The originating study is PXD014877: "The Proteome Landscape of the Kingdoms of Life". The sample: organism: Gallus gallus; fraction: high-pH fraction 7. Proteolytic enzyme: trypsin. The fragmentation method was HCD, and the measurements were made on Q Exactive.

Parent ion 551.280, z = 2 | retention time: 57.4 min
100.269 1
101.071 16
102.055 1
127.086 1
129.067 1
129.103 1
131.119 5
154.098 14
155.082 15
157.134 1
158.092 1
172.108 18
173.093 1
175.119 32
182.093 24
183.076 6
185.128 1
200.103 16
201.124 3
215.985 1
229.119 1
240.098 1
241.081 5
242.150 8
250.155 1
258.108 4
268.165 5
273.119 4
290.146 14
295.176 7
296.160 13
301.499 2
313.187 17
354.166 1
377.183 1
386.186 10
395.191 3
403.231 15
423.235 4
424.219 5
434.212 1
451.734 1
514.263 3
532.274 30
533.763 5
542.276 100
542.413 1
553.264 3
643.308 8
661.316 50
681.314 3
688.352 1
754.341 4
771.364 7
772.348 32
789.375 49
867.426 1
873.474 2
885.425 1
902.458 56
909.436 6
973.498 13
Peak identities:
175.119,y1 +R
290.146,y2 +D
403.231,y3 +I
532.274,y4 +E
661.316,y5 +E
789.375,y6 +Q
395.191,y6^2
902.458,y7 +L
451.734,y7^2
973.498,y8 +A
200.103,b2 +QA
313.187,b3 +L
158.092,y1-NH3
273.119,y2-NH3
514.263,y4-H2O
643.308,y5-H2O
771.364,y6-H2O
772.348,y6-NH3
386.186,y6-H2O^2
885.425,y7-NH3
182.093,b2-H2O
183.076,b2-NH3
295.176,b3-H2O
296.160,b3-NH3
423.235,b4-H2O
424.219,b4-NH3
553.264,b5-NH3
909.436,b8-H2O
101.071,a1
172.108,a2
542.276,precursor-H2O^2
157.134,int(AL-CO)
185.128,int(AL)
201.124,int(ID-CO)
229.119,int(ID)
240.098,int(QE-H2O)
242.150,int(LQ)
258.108,int(QE)
102.055,imm. E
First choice: QALQEEIDR
How sure: very high, 99%
Close rivals: none found
Theoretical neutral mass: 1100.5462 Da | Share of listed intensity explained: 89% | Observed mass: 1100.545 Da